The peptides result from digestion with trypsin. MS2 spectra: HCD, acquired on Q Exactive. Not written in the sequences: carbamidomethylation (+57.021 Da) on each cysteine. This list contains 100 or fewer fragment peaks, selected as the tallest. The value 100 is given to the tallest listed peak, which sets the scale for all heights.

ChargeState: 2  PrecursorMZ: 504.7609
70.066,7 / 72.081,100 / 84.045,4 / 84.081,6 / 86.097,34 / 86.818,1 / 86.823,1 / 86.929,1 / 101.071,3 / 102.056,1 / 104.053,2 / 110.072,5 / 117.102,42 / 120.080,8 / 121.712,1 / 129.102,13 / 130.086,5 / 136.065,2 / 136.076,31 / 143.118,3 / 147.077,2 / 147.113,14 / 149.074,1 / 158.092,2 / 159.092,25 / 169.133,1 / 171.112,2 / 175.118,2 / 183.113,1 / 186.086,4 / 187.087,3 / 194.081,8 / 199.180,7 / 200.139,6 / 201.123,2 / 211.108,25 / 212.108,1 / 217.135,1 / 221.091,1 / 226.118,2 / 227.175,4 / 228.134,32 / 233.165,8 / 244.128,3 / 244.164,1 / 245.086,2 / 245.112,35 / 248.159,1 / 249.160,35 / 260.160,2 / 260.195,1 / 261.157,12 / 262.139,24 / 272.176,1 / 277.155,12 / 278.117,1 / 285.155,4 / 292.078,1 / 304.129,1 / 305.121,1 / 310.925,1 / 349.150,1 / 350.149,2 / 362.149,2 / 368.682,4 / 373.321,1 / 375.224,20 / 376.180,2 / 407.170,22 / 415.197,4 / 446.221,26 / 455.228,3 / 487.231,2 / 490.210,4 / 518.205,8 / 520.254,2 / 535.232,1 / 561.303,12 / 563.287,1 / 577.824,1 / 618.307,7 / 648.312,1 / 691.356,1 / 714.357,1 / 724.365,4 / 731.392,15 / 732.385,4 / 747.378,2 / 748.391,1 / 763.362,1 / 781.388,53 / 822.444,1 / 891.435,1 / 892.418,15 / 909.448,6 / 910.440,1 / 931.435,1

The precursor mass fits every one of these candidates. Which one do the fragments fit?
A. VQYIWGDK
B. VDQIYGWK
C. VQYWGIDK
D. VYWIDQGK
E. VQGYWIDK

(E)
Count the b and y ions that match: 7 for A, 3 for B, 8 for C, 3 for D and 11 for E.

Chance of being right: 0.99
Explained peaks: 72.081 = imm(V), 84.045 = imm(Q-NH3), 84.081 = imm(K-NH3), 86.097 = imm(L/I), 101.071 = imm(Q), 129.102 = y1-H2O, 130.086 = y1-NH3, 136.076 = imm(Y), 147.113 = y1, 158.092 = QG-CO internal, 159.092 = imm(W), 186.086 = QG internal, 200.139 = a2, 211.108 = b2-NH3, 221.091 = GY internal, 228.134 = b2, 244.128 = y2-H2O, 245.112 = y2-NH3, 262.139 = y2, 285.155 = b3, 349.150 = QGY internal, 350.149 = YW internal, 375.224 = y3, 407.170 = GYW internal, 415.197 = WID internal, 446.221 = y7-H2O^2, 455.228 = y7^2, 520.254 = GYWI internal, 535.232 = QGYW internal, 561.303 = y4, 724.365 = y5, 747.378 = b6, 781.388 = y6, 891.435 = y7-H2O, 892.418 = y7-NH3, 909.448 = y7